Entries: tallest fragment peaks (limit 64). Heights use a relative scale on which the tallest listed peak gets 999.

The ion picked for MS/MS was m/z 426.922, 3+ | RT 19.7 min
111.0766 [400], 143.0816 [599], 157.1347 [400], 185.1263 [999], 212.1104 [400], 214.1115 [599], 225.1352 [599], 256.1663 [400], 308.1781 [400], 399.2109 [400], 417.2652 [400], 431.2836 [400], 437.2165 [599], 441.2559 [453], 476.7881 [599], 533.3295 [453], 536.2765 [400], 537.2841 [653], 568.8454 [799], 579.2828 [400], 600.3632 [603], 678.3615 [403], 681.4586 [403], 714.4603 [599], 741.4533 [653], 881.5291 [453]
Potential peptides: {"AAALAAEIHGVKK": "90%"}
Modified residues: none
Elemental formula: C57H99N17O16
Explained intensity: 35%
From protein: Ribosomal RNA small subunit methyltransferase I (rsmI, P67088)
Residues: 262-274
Species: Escherichia coli
Residues the ladder does not order: A6-E7, I8-K13
Peak identities: 143.0816 b2 | 256.1663 AAL internal | 437.2165 EIHG internal | 441.2559 y8^2 | 476.7881 y9^2 | 533.3295 y10^2 | 568.8454 y11^2 | 681.4586 y6 | 881.5291 y8

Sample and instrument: The protease here was trypsin. Instrument | TripleTOF 5600.